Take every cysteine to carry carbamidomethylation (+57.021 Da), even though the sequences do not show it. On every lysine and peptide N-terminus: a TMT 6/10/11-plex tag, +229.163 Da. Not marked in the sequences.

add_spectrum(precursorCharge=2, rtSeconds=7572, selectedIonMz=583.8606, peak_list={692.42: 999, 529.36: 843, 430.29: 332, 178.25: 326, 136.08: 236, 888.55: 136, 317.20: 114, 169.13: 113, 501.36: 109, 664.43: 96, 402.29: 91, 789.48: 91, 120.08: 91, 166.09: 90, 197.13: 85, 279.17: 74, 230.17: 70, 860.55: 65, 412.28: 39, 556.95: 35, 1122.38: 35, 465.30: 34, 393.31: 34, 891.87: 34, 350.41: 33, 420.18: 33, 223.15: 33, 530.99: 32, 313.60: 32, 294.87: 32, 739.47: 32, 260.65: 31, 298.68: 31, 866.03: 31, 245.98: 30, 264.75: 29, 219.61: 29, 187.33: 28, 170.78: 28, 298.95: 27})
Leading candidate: SLVYPVLF
Posterior probability: 99%
Modified residues: only the fixed ones
Chemical formula: C56[13C]4H92N9[15N]O13
Calculated mass: 1165.6950 Da
Precursor error: +10.0 ppm
Explained intensity: 79%
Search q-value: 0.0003
Source protein: Superfamily I DNA/RNA helicase (Dhaf_0634, B8FV53)
Protein positions: 191-198
Protein's organism: Desulfitobacterium hafniense
Explained peaks:
ion	m/z
imm. F	120.08
imm. Y	136.08
y1	166.09
int. PV-CO	169.13
int. PV	197.13
cleaved tag	230.17
y2	279.17
b1	317.20
a2	402.29
b2-H2O	412.28
b2	430.29
a3	501.36
b3	529.36
a4	664.43
b4	692.42
b5	789.48
a6	860.55
b6	888.55

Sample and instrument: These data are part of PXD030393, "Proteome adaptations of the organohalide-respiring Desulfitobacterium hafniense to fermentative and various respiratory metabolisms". Sample origin: Desulfitobacterium hafniense DCB-2. Proteolysis: trypsin. The instrument in this experiment was Orbitrap Fusion Lumos; ions were fragmented by HCD.